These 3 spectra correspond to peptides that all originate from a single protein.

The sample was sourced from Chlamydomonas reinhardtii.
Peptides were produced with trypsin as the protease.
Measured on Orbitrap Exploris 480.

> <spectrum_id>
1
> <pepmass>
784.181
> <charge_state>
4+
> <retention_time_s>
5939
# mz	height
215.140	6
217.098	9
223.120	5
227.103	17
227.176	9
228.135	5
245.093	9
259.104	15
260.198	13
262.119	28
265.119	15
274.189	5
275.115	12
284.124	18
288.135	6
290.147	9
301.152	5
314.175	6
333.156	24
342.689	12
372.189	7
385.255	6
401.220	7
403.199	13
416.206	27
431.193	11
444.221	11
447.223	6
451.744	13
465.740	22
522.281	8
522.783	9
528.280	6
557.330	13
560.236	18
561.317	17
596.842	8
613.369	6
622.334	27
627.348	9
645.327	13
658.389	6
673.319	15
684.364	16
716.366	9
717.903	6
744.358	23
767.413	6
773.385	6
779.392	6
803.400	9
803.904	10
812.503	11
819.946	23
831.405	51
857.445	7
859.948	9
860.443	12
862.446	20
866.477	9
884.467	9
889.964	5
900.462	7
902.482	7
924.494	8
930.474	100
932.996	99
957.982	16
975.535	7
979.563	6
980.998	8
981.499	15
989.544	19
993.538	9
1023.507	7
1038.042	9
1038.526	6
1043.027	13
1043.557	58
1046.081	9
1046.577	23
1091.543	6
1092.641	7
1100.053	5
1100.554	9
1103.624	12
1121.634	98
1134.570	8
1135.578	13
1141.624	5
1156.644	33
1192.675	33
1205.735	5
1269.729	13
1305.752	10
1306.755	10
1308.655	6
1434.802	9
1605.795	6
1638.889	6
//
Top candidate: KGDLNVGM(ox)VLILPEGFELAPPDRVPAEIK
Confidence: very strong, 99%
Ions assigned:
227.10  internal PE
227.18  internal LI
228.14  internal LN
260.20  y2
284.12  b3-NH3
301.15  b3
314.18  b6++
342.69  b7++
403.20  internal VGM(ox)V
416.21  b8++
431.19  internal PEGF
447.22  internal GFEL
465.74  b9++
522.28  b10++
522.78  b10++ isotope
528.28  b5
557.33  y5
560.24  internal PEGFE
561.32  y10++
596.84  y11++
622.33  y17+++
627.35  b6
673.32  internal PEGFEL
684.36  b7
717.90  y13++
812.50  y7
819.95  y15++
831.41  b8
866.48  b9-CH4SO
884.47  y16++
902.48  a9
930.47  b9
933.00  y17++
979.56  b10-CH4SO
989.54  y18++
1043.56  b10
1046.08  y19++
1092.64  b11-CH4SO
1103.62  y10-H2O
1121.63  y10
1156.64  b11
1192.68  y11
1205.74  b12-CH4SO
1269.73  b12
1305.75  y12
1306.76  y12 isotope
1434.80  y13
1638.89  y15

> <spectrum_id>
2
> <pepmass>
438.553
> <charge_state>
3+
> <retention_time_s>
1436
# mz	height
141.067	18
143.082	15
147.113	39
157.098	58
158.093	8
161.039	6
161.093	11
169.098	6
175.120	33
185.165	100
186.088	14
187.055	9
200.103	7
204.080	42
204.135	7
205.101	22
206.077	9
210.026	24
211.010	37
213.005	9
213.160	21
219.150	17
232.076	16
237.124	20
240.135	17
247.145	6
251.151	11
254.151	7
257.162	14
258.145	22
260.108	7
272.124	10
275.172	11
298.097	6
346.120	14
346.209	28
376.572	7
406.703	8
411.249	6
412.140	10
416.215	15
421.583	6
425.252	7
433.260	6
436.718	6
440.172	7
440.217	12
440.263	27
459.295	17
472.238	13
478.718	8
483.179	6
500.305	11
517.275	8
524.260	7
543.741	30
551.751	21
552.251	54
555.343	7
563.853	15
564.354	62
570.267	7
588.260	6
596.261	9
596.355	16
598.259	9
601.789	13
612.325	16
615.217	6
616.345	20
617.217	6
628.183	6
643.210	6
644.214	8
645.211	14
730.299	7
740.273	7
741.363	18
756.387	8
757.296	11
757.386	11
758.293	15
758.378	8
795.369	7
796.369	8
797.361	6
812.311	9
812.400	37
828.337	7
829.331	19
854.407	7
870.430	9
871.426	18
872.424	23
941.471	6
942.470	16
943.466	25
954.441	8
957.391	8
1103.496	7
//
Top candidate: IVC(cam)ANC(cam)HLAQK
Confidence: very strong, 99%
Ions assigned:
147.11  y1
185.17  a2
213.16  b2
257.16  y2-H2O
258.15  y2-NH3
275.17  y2
346.21  y3
459.30  y4
596.36  y5
756.39  y6
870.43  y7
941.47  y8
Further peaks fit a co-eluting peptide: TMDGVAENSHVR, 3+, precursor 439.21. Ions: y1 175.12, y3 411.25, y5 612.33, y6 741.36, y7 812.40

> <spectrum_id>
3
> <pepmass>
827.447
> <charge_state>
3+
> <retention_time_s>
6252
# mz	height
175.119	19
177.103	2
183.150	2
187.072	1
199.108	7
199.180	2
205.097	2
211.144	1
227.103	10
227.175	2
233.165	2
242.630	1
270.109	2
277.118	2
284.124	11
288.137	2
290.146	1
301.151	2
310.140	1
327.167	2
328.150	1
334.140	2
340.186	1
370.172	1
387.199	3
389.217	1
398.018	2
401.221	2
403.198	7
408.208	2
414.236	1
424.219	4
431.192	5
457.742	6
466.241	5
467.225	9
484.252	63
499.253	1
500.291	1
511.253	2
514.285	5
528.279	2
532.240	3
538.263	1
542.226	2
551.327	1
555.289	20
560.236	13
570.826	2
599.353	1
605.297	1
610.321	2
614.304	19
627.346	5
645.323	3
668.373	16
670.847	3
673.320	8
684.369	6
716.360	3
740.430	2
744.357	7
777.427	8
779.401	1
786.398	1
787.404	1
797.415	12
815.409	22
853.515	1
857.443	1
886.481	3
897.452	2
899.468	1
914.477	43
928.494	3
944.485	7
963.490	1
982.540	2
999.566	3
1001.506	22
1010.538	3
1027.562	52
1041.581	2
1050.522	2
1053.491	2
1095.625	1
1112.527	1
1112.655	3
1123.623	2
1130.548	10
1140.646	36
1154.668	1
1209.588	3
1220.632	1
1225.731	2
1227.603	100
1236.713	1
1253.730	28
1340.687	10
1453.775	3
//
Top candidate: KGDLNVGMVLILPEGFELAPPDR
Confidence: very strong, 99%
Ions assigned:
175.12  y1
177.10  internal GF-CO
183.15  internal LP-CO
187.07  internal EG
199.11  b4-NH3++
199.18  internal LI-CO
205.10  internal GF
211.14  internal LP
227.10  internal PE
227.18  internal LI
242.63  y4++
277.12  internal FE
284.12  b3-NH3
288.14  internal VGM
290.15  y2
301.15  b3
310.14  internal PPD
334.14  internal EGF
340.19  internal LPE
370.17  y3-NH3
387.20  y3
401.22  internal GMVL
408.21  b8++
414.24  b4
431.19  internal PEGF
457.74  b9++
466.24  y4-H2O
467.23  y4-NH3
484.25  y4
511.25  b5-NH3
514.29  b10++
528.28  b5
538.26  y5-NH3
555.29  y5
560.24  internal PEGFE
570.83  b11++
599.35  a6
605.30  y11-H2O++
610.32  b6-NH3
614.30  y11++
627.35  b6
668.37  y6
670.85  y12++
673.32  internal PEGFEL
684.37  b7
779.40  y7-H2O
797.42  y7
815.41  b8
886.48  a9
897.45  b9-NH3
914.48  b9
944.49  y8
999.57  a10
1001.51  y9
1010.54  b10-NH3
1027.56  b10
1112.66  a11
1123.62  b11-NH3
1130.55  y10
1140.65  b11
1209.59  y11-H2O
1225.73  a12
1227.60  y11
1236.71  b12-NH3
1253.73  b12
1340.69  y12
1453.78  y13

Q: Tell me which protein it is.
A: Cytochrome f (petA, P23577).

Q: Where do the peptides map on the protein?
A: IVCANCHLAQK (50-60), KGDLNVGMVLILPEGFELAPPDR (97-119), KGDLNVGMVLILPEGFELAPPDRVPAEIK (97-125).

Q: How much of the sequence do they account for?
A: 13% of the protein: 40 of 317 residues.